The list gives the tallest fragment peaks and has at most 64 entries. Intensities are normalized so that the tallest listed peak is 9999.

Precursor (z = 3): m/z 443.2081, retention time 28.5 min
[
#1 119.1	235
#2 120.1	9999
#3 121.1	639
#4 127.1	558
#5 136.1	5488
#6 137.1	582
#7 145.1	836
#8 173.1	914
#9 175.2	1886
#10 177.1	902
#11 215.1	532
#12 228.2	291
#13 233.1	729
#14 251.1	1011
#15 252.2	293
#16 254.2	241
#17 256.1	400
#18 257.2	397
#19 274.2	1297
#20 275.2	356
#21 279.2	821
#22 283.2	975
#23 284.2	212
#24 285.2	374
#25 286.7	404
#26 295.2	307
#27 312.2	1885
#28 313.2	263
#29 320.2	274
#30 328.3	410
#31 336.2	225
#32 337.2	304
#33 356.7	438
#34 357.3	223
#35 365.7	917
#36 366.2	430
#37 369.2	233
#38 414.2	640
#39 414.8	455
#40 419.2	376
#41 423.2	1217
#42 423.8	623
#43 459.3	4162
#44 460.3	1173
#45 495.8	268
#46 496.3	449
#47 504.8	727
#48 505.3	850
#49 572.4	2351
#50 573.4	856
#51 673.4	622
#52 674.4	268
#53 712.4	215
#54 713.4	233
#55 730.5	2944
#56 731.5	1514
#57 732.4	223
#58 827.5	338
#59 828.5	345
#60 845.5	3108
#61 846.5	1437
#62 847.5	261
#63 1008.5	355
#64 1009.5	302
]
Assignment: DGFYDGTLFHR
Assignment confidence: 99%
Mods: none; Monoisotopic mass: 1326.5993 Da; Explained intensity: 72%; Bonds covered: 9 of 10; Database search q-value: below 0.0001; Protein: peptidylprolyl isomerase (Nmar_1740, A9A2V9); Position in protein: 35-45; Protein's organism: Nitrosopumilus maritimus
Fragment ions: imm F 120.1, imm Y 136.1, a2 145.1, b2 173.1, y1 175.2, y4²⁺ 286.7, y2-NH3 295.2, y2 312.2, b3 320.2, y6²⁺ 365.7, y7²⁺ 423.2, y3 459.3, y3+i 460.3, y8²⁺ 504.8, y4 572.4, y4+i 573.4, y5 673.4, y5+i 674.4, y6-H2O 712.4, y6-NH3 713.4, y6 730.5, y6+i 731.5, y7-H2O 827.5, y7-NH3 828.5, y7 845.5, y7+i 846.5, y8 1008.5

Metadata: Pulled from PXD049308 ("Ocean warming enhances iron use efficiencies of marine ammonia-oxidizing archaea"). The sample originates from Nitrosopumilus maritimus SCM1. Sample conditions: strain: SCM1; material: whole cells; medium: trace metal clean medium with 1 mM ammonia. The proteins were cleaved with trypsin. Note that the instrument was Orbitrap Fusion. Low-resolution MS/MS; allow 0.5 m/z on fragment masses.